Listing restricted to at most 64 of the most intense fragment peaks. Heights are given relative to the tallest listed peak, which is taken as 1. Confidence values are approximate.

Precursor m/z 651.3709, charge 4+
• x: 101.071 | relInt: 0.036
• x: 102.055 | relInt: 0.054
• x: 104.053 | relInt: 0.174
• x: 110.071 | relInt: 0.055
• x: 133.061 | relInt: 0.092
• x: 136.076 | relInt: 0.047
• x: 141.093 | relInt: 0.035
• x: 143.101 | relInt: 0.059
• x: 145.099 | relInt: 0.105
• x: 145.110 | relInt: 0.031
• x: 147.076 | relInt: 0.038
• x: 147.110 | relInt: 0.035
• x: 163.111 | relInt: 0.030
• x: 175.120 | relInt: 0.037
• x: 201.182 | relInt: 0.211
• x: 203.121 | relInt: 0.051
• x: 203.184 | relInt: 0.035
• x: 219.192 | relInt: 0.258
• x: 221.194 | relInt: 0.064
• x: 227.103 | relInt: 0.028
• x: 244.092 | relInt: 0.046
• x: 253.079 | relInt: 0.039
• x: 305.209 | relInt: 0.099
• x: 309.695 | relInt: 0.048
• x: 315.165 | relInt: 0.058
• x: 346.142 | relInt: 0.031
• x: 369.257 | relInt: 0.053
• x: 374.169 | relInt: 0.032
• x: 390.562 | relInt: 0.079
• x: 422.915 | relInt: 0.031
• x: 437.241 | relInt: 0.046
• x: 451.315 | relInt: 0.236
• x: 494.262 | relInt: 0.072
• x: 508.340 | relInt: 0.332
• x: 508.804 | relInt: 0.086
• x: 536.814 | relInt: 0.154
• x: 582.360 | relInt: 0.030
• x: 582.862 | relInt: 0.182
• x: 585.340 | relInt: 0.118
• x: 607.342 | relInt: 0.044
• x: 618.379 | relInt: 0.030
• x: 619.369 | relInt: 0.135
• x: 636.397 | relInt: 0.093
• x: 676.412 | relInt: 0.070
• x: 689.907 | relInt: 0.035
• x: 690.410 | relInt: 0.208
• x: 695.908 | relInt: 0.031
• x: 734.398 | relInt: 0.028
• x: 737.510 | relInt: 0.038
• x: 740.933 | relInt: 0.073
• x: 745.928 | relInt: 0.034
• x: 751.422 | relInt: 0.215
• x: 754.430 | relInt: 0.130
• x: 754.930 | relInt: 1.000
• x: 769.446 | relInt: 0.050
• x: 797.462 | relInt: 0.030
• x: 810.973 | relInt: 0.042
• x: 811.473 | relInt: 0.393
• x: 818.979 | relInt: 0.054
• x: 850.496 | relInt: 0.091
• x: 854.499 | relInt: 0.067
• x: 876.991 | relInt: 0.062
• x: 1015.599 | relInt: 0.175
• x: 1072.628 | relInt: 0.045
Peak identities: {"y1": 451.315, "y2": 508.340, "y3": 636.397, "y4": 751.422, "y5": 850.496, "b1": 737.510, "b1++": 369.257, "b3": 1015.599, "b4": 1072.628, "b4++": 536.814, "b5++": 585.340, "b7++": 690.410, "b8++": 754.930, "b9++": 811.473, "b10++": 876.991, "y3-NH3": 619.369, "y4-NH3": 734.398, "b8-H2O++": 745.928, "int(DQ)": 244.092, "int(MVD)": 346.142, "int(PPLE)": 437.241, "immonium Q": 101.071, "immonium E": 102.055, "immonium M": 104.053, "immonium Y": 136.076, "intact tag": 305.209}
Rank 1: (itraq8)-K(itraq8)YN(deam)GPPLEIMVDQGK(itraq8)
Assignment confidence: very strong
Calculated mass: 2601.4604 Da; Matched intensity: 61%; Bond coverage: 12 of 14; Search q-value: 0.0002; Protein: S-formylglutathione hydrolase (C7M84_002158, A0A3R7QHJ7); Position in protein: 182-196

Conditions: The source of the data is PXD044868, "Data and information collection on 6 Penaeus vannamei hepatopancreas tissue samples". The material is from Penaeus vannamei. The sample: material: hepatopancreas; treatment: white spot syndrome virus infection; time: 12 h post infection. Proteolytic enzyme: trypsin. Acquired on Q Exactive HF.